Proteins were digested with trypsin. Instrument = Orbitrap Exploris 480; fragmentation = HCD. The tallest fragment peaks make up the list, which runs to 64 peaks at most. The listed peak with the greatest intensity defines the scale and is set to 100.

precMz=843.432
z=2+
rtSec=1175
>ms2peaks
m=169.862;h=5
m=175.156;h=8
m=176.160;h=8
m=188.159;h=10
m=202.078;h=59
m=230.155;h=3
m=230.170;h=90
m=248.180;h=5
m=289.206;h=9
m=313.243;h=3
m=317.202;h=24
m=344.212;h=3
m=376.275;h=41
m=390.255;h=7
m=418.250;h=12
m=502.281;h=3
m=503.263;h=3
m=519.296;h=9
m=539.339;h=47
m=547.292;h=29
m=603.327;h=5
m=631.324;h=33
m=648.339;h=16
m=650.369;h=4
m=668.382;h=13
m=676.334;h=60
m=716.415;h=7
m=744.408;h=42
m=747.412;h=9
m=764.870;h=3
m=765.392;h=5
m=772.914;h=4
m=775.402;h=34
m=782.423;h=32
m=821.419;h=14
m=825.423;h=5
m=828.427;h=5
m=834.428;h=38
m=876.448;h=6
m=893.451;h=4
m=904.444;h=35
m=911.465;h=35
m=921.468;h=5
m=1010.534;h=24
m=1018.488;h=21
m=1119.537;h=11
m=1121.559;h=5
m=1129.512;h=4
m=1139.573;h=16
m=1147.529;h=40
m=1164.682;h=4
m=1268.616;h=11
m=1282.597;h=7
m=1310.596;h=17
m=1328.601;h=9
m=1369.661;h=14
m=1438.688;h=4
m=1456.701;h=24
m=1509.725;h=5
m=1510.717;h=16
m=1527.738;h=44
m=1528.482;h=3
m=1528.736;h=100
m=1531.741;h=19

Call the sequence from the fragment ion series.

Neutral precursor mass: 1684.849 Da, from m/z 843.432 at charge 2+.

y series, C-terminal end first, starting from the mass of water plus a proton (19.018):
y1 376.275: +357.257 = K(+229.16)
y2 539.339: +163.064 = Y
y3 668.382: +129.043 = E
y4 782.423: +114.041 = N
y5 911.465: +129.042 = E
y6 1010.534: +99.069 = V
y7 1139.573: +129.039 = E
y8 1268.616: +129.043 = E
y9 1369.661: +101.045 = T
The last y ion falls 316.20 short of MH+, which corresponds to S with the terminal +229.16

Stepping through the b ions from the N-terminus, beginning from a proton (1.007):
b1 317.202: +316.195 = S with the terminal +229.16
b2 418.250: +101.048 = T
b3 547.292: +129.042 = E
b4 676.334: +129.042 = E
b5 775.402: +99.068 = V
b6 904.444: +129.042 = E
b7 1018.488: +114.044 = N
b8 1147.529: +129.041 = E
b9 1310.596: +163.067 = Y
From the last b ion up to MH+ less water: 357.25 = K(+229.16)

The matching peptide is (tmt)-STEEVENEYK(tmt); 1684.856 Da is its calculated mass.

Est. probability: 0.99
Annotation:
376.275 → y1
539.339 → y2
668.382 → y3
782.423 → y4
911.465 → y5
1010.534 → y6
1139.573 → y7
1268.616 → y8
1369.661 → y9
317.202 → b1
418.250 → b2
547.292 → b3
676.334 → b4
775.402 → b5
904.444 → b6
1018.488 → b7
1147.529 → b8
1310.596 → b9
650.369 → y3-H2O
765.392 → y4-NH3
893.451 → y5-H2O
1121.559 → y7-H2O
1129.512 → b8-H2O
289.206 → a1
390.255 → a2
519.296 → a3
648.339 → a4
747.412 → a5
876.448 → a6
1119.537 → a8
1282.597 → a9
834.428 → prec-H2O²⁺
230.170 → cleaved tag